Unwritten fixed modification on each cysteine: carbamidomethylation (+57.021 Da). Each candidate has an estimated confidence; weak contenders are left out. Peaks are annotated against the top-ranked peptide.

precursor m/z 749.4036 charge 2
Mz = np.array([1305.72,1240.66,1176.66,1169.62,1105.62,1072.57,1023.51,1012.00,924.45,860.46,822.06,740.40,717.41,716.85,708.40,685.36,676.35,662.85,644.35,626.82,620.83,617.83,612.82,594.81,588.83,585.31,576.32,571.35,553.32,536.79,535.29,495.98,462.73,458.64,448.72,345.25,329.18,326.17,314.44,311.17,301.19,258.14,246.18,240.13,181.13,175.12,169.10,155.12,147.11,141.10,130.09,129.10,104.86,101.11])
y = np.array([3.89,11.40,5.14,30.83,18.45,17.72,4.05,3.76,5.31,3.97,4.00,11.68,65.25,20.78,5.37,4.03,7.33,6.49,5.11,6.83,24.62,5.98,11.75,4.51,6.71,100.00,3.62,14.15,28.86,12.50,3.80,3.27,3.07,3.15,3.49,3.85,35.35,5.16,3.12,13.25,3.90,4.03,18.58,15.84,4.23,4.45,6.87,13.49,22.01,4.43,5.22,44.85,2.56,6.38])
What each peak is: a1 (101.11), y1-18 (129.10), y1-17 (130.09), int AP-28 (141.10), y1 (147.11), int AP (169.10), b2-18 (240.13), y2 (246.18), b2 (258.14), a3 (301.19), b3-18 (311.17), int PEV (326.17), b3 (329.18), y3 (345.25), y9^2+ (536.79), y10-64^2+ (553.32), y5 (571.35), y10^2+ (585.31), y11-64^2+ (588.83), y11^2+ (620.83), b11^2+ (626.82), b12^2+ (676.35), y12^2+ (685.36), parent-64^2+ (717.41), parent-18^2+ (740.40), y9 (1072.57), y10-64 (1105.62), y10 (1169.62), y11-64 (1176.66), y11 (1240.66)
Candidate sequences:
- KEAPPM[Oxidation]EKPEVVK (confidence 0.99)
PTMs: oxidation on M6 | Molecular formula: C66H112N16O21S | Theoretical neutral mass: 1496.7909 Da | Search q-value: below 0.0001 | Organism: Homo sapiens

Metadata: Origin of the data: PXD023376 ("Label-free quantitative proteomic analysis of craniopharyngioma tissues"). The sample comes from Homo sapiens. Conditions of this sample: material: tumor tissue; clinical group: papillary craniopharyngioma. Proteins were proteolysed with trypsin. Mass spectrometer: Q Exactive Plus. Fragmentation method: HCD.